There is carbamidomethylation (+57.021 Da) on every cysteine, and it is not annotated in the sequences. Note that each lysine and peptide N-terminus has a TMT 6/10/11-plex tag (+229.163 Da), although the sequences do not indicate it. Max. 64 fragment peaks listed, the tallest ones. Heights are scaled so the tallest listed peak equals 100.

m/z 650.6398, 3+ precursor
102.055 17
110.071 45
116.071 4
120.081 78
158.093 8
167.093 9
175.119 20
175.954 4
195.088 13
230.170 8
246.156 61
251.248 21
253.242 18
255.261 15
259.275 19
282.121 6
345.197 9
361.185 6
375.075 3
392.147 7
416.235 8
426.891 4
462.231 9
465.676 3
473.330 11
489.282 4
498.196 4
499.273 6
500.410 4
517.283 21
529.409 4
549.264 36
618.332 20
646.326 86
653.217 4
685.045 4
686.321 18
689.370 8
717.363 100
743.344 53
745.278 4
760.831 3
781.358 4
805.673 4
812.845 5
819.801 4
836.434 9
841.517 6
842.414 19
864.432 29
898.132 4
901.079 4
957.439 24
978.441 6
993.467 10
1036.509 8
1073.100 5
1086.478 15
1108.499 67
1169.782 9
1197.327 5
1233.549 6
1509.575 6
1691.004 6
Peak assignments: 102.06 = imm(E), 110.07 = imm(H), 120.08 = imm(F), 158.09 = y1-NH3, 167.09 = internal-GH-CO, 175.12 = y1, 195.09 = internal-GH, 230.17 = tag ion, 246.16 = y2, 282.12 = internal-GHS, 345.20 = b1, 361.19 = y3, 392.15 = internal-FED, 416.24 = b2, 462.23 = y4, 499.27 = b3-H2O, 517.28 = b3, 549.26 = y5, 618.33 = a4, 646.33 = b4, 686.32 = y6, 689.37 = a5, 717.36 = b5, 743.34 = y7, 836.43 = a6, 842.41 = y8, 864.43 = b6, 957.44 = y9, 993.47 = b7, 1086.48 = y10, 1108.50 = b8, 1233.55 = y11
Candidates:
* DATEAFEDVGHSTDAR - confident
Modified residues: only the fixed ones | Elemental formula: C78[13C]4H125N22[15N]O32 | Matched intensity: 80% | Backbone bonds with an ion: 15 of 15 | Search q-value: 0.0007 | Organism: Mytilus galloprovincialis | Measured neutral mass: 1948.898 Da | Order not shown by the fragments: none

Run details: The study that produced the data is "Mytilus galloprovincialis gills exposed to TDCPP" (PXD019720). Sample from Mytilus galloprovincialis. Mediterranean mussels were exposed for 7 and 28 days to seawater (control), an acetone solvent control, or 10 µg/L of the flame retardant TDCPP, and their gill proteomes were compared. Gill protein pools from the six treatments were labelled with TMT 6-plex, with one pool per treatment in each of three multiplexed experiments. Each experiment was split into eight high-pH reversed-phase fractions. Sample conditions: run type: fraction series; material: gills; mixed conditions: control, solvent control (acetone) and TDCPP 10 µg/L at 7 and 28 days; extract: high pH reversed-phase peptide fraction; fraction: fraction 1. Proteolysis was carried out with trypsin. These spectra were measured on LTQ Orbitrap Elite.